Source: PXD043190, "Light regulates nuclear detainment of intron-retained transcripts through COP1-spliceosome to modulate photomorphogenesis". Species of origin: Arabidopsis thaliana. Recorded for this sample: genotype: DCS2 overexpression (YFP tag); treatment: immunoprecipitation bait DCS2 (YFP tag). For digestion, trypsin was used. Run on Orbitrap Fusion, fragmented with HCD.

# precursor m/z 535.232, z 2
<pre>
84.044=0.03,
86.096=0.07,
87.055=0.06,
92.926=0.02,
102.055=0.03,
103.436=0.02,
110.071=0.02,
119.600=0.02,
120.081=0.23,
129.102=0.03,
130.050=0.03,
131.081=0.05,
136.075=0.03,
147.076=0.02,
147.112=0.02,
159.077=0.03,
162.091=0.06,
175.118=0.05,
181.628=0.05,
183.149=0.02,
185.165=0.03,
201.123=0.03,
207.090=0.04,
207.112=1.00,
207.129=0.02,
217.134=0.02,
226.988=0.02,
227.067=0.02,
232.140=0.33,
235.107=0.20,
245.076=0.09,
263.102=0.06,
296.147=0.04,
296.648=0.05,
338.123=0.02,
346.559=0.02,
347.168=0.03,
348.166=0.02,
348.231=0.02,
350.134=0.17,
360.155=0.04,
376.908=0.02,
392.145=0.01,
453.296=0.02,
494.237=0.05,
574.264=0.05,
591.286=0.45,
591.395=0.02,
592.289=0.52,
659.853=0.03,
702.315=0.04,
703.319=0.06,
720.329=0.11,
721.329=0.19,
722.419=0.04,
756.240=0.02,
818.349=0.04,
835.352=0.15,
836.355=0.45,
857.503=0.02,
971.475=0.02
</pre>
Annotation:
immonium E-H2O 84.044
immonium E 102.055
immonium F 120.081
y1 175.118
a2 207.112
int(DE-H2O) 227.067
y2 232.140
b2 235.107
int(DE) 245.076
int(FD) 263.102
y5++ 296.147
y3 347.168
b3 350.134
int(PFD) 360.155
int(FDE) 392.145
y4 494.237
y5-NH3 574.264
y5 591.286
y6-H2O 702.315
y6 720.329
y7 835.352
Best candidate: SFDEPFDGR - 0.99
Formula: C47H64N12O17; Theoretical neutral mass: 1068.4512 Da; Matched intensity: 58%; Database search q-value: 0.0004; Measured neutral mass: 1068.449 Da; Stretches of unproven order: S1-F2